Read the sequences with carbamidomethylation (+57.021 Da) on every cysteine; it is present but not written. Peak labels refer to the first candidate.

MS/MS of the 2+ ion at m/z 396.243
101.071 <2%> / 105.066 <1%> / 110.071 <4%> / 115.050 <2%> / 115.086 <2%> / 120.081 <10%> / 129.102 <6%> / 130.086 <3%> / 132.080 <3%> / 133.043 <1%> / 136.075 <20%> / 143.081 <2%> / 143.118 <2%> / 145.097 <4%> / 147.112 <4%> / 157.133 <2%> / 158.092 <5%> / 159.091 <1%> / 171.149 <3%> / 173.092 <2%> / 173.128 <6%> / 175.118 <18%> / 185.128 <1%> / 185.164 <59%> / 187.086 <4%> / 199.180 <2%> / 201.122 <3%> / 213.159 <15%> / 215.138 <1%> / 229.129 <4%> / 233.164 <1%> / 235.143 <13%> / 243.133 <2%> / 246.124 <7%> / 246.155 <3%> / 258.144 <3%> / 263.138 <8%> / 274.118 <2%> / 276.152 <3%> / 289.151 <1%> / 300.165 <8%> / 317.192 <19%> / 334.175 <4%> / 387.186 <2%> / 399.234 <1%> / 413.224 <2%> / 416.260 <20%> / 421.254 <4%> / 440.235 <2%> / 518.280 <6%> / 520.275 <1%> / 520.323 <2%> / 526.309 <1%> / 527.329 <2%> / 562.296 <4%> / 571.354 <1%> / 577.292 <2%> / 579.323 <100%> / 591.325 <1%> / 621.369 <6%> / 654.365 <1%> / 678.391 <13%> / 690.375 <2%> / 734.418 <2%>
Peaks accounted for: 115.086 = int. AA-CO, 136.075 = imm Y, 143.081 = int. AA, 158.092 = y(1)-NH3, 175.118 = y(1), 185.164 = a(2), 213.159 = b(2), 229.129 = y(2)-NH3, 235.143 = int. VY-CO, 246.155 = y(2), 263.138 = int. VY, 300.165 = y(3)-NH3, 317.192 = y(3), 334.175 = int. YVA, 399.234 = y(4)-NH3, 416.260 = y(4), 562.296 = y(5)-NH3, 579.323 = y(5), 678.391 = y(6)
Likeliest peptide: LVYVAAR 0.99
PTMs: none | Formula: C37H62N10O9 | Share of listed intensity explained: 71% | Cleavages seen: 6 of 6 | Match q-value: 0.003 | Measured neutral mass: 790.471 Da | Stretches of unproven order: none

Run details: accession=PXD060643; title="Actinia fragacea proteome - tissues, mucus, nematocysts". The analysed material came from Actinia fragacea. Experimental condition: material: nematocysts; extract: SDT buffer protein extract, trypsin digest. Digestion was done with trypsin. Spectra from Q Exactive HF.